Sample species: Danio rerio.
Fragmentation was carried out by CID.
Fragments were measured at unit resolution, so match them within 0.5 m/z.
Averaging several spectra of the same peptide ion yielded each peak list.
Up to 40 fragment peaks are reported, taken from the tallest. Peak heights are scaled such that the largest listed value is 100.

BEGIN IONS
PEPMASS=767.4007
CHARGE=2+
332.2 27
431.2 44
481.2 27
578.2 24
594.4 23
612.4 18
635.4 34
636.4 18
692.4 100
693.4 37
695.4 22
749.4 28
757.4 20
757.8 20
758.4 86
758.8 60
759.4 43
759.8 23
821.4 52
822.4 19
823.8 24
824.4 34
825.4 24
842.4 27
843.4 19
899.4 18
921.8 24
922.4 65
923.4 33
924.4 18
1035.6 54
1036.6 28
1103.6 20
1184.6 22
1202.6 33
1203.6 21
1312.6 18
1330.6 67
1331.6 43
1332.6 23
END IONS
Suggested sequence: ASLGAVLTEGGM[Oxidation]VQGK
Confidence: very high, 99%
Explained intensity: 76%
Bonds covered: 9 of 15
Stretches of unproven order: A1-V6, G15-K16
Ion assignments: [(332.2, "y3"), (431.2, "y4"), (481.2, "b6-H2O"), (578.2, "y5"), (594.4, "b7-H2O"), (612.4, "b7"), (635.4, "y6"), (636.4, "y6 iso1"), (692.4, "y7"), (693.4, "y7 iso1"), (695.4, "b8-H2O"), (758.4, "p-H2O 2+"), (821.4, "y8"), (822.4, "y8 iso1"), (824.4, "b9-H2O"), (842.4, "b9"), (899.4, "b10"), (922.4, "y9"), (923.4, "y9 iso1"), (1035.6, "y10"), (1036.6, "y10 iso1"), (1103.6, "b12"), (1184.6, "b13-H2O"), (1202.6, "b13"), (1203.6, "b13 iso1"), (1312.6, "b14-H2O"), (1330.6, "b14"), (1331.6, "b14 iso1")]